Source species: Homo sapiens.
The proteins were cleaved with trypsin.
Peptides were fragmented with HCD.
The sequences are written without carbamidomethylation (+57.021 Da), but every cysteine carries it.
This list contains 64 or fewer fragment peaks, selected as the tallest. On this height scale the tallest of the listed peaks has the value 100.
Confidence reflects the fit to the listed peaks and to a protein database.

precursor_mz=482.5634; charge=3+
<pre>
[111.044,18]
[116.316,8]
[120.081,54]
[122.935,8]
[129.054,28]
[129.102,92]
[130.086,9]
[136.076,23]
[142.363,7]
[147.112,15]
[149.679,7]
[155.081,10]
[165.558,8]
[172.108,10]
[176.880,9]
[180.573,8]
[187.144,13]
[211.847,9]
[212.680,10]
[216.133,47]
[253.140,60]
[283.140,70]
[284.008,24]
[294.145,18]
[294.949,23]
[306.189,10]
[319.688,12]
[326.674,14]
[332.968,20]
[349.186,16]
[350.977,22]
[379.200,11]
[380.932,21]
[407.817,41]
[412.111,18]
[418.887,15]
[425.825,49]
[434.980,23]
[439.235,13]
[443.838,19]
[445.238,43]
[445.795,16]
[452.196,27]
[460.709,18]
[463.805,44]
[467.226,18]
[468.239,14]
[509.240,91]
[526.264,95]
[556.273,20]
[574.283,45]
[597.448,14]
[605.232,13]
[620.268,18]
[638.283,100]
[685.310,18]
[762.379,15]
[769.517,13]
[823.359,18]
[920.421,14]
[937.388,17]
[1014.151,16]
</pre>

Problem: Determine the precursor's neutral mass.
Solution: It is 1444.668 Da, since (m/z − 1.00728) × 3 gives that value.

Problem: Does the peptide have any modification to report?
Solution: Yes, it bears oxidation on M11.

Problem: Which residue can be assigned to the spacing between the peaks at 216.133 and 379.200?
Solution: Gap of 163.067 observed, consistent with residue mass 163.063 for tyrosine (Y).

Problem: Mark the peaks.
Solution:
  147.112 y1 +K
  294.145 y2 +M[+15.9949]
  509.240 y4 +SQ
  638.283 y5 +E
  823.359 y7 +GQ
  920.421 y8 +P
  460.709 y8²⁺
  216.133 b2 +SK
  379.200 b3 +Y
  526.264 b4 +F
  129.102 y1-H2O
  130.086 y1-NH3
  445.238 y4-CH4SO
  574.283 y5-CH4SO
  620.268 y5-H2O
  452.196 y8-NH3²⁺
  283.140 internal PGQ
  439.235 internal KYF
  120.081 F immonium
  136.076 Y immonium

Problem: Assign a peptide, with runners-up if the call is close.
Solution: SKYFPGQESQM[+15.9949]K
Reliability: secure, 99%
Alternatives: none in contention

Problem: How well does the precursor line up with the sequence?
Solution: Referenced to the computed m/z of 482.5625, the error is +1.9 ppm.

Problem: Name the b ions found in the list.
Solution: b2, b3 and b4.